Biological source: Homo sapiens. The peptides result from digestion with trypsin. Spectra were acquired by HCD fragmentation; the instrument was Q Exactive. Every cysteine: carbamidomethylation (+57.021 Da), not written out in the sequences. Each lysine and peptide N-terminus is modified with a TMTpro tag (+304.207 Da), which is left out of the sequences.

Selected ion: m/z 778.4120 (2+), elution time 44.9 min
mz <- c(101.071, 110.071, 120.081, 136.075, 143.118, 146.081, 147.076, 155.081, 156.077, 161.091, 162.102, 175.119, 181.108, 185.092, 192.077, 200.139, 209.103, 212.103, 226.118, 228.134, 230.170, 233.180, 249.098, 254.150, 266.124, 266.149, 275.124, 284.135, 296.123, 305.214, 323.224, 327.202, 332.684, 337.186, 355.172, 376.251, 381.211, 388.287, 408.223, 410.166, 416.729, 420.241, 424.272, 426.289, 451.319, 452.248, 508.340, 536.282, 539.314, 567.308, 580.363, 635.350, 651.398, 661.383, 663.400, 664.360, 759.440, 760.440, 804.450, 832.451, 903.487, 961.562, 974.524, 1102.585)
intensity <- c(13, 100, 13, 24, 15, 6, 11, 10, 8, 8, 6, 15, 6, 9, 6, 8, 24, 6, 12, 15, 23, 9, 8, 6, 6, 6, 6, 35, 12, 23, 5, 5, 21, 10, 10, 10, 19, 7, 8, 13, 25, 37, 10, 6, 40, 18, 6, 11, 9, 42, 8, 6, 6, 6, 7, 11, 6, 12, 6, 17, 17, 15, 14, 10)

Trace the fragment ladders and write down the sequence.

The neutral mass is 1554.809 Da for the 2+ precursor at m/z 778.4120.

y ladder as read from the C-terminus, with water plus a proton (19.018) as the base:
y1 147.076: +128.058 = Q
y2 284.135: +137.059 = H
y3 355.172: +71.037 = A
MH+ - last y ion: 1200.64 = residues not identified by this step

The b series is read from the N-terminus and starts from a proton (1.007):
b1 420.241: +419.234 = D with the terminal +304.21
b2 567.308: +147.067 = F
b3 664.360: +97.052 = P
b5 832.451: +168.091 = a gap that may be A + P (this step gives no order)
b6 903.487: +71.036 = A
b7 974.524: +71.037 = A
b8 1102.585: +128.061 = Q

b 1102.585 plus y 355.172 differs from the neutral mass plus two protons by 99.07 = V

So far the sequence reads DFP[gap 168.091]AAQVAHQ, with masses in place of the unread parts.

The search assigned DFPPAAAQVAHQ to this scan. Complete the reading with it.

168.091 Da is PA, whose residues add up to 168.090.
Total: 1554.812 Da calculated, 1554.809 Da from the precursor.

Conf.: firm
Fragment annotation: 101.07 [immonium Q]; 110.07 [immonium H]; 120.08 [immonium F]; 147.08 [y1]; 266.12 [y2-H2O]; 266.15 [int PPA]; 284.14 [y2]; 305.21 [intact tag]; 337.19 [int PPAA]; 355.17 [y3]; 408.22 [int PPAAA]; 420.24 [b1]; 536.28 [int PPAAAQ]; 539.31 [a2]; 567.31 [b2]; 664.36 [b3]; 804.45 [a5]; 832.45 [b5]; 903.49 [b6]; 974.52 [b7]; 1102.59 [b8]